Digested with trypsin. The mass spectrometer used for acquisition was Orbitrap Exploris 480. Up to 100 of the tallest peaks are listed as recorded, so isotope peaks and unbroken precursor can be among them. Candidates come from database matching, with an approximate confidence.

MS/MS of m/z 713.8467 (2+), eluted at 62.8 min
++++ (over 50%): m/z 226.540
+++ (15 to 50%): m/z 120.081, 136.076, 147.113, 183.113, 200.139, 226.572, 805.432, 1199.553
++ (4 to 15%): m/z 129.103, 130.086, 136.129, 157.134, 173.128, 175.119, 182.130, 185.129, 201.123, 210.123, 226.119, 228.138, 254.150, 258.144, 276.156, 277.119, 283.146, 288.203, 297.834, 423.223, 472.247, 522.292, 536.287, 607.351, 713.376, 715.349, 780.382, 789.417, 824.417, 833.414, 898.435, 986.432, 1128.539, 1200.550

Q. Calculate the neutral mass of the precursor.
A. A neutral mass of 1425.679 Da follows from (m/z − 1.00728) × 2.

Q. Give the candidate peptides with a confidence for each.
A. QVASNFEEVFEK (99%)

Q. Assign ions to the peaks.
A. 147.113 (y(1)); 276.156 (y(2)); 423.223 (y(3)); 522.292 (y(4)); 780.382 (y(6)); 1128.539 (y(9)); 1199.553 (y(10)); 228.138 (b(2)); 129.103 (y(1)-H2O); 130.086 (y(1)-NH3); 258.144 (y(2)-H2O); 210.123 (b(2)-H2O); 200.139 (a(2)); 120.081 (immonium F); 1200.550 (y(10) isotope)

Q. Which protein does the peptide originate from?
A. Structural maintenance of chromosomes protein (DAEQUDRAFT_737112, A0A165RQL8, Daedalea quercina), residues 1037 to 1048; number of other genes with the same peptide: 1.

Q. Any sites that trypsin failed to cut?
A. No, none.

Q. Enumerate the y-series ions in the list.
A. y1, y2, y3, y4, y6, y9 and y10.